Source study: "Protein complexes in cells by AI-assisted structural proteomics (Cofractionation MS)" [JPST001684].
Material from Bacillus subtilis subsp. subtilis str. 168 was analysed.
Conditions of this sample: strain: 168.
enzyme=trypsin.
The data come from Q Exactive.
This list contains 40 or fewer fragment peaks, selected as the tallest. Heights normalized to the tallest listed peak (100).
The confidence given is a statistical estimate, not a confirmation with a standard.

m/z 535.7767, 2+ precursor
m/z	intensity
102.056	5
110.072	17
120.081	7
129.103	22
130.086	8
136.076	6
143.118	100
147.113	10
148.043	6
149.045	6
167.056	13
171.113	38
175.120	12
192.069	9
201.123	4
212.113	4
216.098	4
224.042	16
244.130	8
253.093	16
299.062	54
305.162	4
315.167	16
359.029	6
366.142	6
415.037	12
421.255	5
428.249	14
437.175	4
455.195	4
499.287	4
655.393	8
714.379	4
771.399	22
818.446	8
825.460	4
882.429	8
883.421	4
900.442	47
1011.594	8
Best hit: AVEGNTALAN(-17.03)K
Match probability: 0.75
Could also be: other (confidence 0.25)
Neutral mass: 1069.539 Da
Interpreted peaks:
- a2, 143.118
- y9, 900.442
- b2, 171.113
- y1-18, 129.103
- y8, 771.399
- y3, 315.167
- y4, 428.249
- y1, 147.113
- y1-17, 130.086
- y2, 244.130
- y9-18, 882.429
- Imm-E, 102.056
- y5, 499.287
- y7, 714.379
- int(NT), 216.098
- y9-17, 883.421